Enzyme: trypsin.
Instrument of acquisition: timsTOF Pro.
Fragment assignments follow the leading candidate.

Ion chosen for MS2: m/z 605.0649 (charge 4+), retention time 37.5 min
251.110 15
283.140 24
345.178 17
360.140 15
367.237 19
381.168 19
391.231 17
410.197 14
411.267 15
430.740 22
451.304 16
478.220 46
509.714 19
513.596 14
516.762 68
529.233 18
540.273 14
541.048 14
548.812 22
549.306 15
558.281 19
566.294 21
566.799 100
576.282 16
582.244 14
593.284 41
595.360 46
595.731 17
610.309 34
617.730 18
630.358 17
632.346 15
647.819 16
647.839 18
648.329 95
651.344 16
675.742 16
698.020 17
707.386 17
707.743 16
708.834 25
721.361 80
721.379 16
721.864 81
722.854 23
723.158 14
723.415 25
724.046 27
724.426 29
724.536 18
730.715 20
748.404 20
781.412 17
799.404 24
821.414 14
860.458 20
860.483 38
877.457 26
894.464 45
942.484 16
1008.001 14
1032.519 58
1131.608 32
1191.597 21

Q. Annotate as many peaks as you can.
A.
m/z 595.360: y5
m/z 723.415: y6 +Q
m/z 860.483: y7 +H
m/z 430.740: y7^2
m/z 1032.519: y9 +GD
m/z 516.762: y9^2
m/z 1131.608: y10 +V
m/z 566.294: y10^2
m/z 647.839: y11^2 +Y
m/z 721.379: y12^2 +F
m/z 799.404: y14^2 +GV
m/z 610.309: b6
m/z 707.386: b7 +P
m/z 877.457: b9 +IG
m/z 721.864: b14^2
m/z 748.404: b21^3
m/z 593.284: b6-NH3
m/z 345.178: b7-H2O^2
m/z 860.458: b9-NH3
m/z 478.220: internal PPDAP

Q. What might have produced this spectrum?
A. TKPPDAPIGVFYVGDHQALVHR
Estimated confidence: 0.99